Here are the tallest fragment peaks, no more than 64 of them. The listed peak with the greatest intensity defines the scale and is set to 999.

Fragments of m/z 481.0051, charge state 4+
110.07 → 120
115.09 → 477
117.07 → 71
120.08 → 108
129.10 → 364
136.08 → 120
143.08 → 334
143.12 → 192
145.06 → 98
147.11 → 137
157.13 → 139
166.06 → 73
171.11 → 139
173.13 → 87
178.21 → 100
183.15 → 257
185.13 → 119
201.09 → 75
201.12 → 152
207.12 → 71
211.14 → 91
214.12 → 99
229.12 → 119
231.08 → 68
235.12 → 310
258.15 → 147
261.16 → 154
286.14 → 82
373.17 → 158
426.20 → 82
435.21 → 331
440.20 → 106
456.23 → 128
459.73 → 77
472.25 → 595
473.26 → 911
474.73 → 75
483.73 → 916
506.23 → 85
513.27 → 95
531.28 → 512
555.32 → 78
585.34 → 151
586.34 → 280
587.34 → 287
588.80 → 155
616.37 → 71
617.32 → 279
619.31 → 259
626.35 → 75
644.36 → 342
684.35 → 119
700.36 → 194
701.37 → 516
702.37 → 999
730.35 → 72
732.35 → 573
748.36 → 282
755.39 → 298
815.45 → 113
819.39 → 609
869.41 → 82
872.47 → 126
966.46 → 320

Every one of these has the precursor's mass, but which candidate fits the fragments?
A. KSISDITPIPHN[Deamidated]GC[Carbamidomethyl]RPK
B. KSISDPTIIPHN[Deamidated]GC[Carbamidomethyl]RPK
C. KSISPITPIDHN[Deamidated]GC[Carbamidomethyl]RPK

A, i.e. KSISDITPIPHN[Deamidated]GC[Carbamidomethyl]RPK.

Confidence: secure
What each peak is: 147.11 (y1) | 617.32 (y5) | 732.35 (y6) | 869.41 (y7) | 435.21 (y7^2) | 966.46 (y8) | 483.73 (y8^2) | 588.80 (y10^2) | 531.28 (b5) | 644.36 (b6) | 129.10 (y1-H2O) | 513.27 (b5-H2O) | 626.35 (b6-H2O) | 616.37 (a6) | 110.07 (H immonium)